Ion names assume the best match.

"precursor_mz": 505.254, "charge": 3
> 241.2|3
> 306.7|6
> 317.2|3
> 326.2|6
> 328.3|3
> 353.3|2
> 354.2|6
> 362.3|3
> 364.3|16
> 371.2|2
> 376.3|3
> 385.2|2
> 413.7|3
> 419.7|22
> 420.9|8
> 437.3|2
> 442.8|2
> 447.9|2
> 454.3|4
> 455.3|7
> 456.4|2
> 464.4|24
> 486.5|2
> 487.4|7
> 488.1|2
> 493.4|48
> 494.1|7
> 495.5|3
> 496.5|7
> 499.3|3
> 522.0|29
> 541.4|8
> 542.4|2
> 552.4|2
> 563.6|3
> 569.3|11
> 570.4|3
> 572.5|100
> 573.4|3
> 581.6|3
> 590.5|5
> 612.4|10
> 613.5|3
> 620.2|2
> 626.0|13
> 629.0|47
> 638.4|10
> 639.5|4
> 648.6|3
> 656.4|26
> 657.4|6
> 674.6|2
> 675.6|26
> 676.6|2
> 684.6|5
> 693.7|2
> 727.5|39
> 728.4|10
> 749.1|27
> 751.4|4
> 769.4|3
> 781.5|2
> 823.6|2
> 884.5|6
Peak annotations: 572.5 (y11++) | 629.0 (y12++) | 727.5 (y7) | 522.0 (y10++ or b10-H2O++) | 675.6 (b13-H2O++) | 656.4 (b6-H2O) | 464.4 (y9++) | 419.7 (y12+++) | 364.3 (y7++) | 626.0 (b12-H2O++) | 569.3 (b5-H2O) | 612.4 (y6) | 728.4 (y7 isotope) | 541.4 (y5) | 317.2 (y3) | 241.2 (b2-NH3) | 613.5 (y6 isotope) | 570.4 (b5-H2O isotope) | 542.4 (y5 isotope) | 353.3 (b3-H2O)
Call: QEITDSIDASHAVK
Confidence in the match: 99%
Alternative assignments: none in contention
Mods: none
Theoretical neutral mass: 1512.7420 Da
Explained intensity: 63%
Bonds covered: 7 of 13
Taxon: Butyrivibrio fibrisolvens

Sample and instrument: Sample conditions: medium: YCFA medium. Proteolytic enzyme: trypsin. Fragmentation by CID. MS2 resolution: low (0.5 m/z tolerance).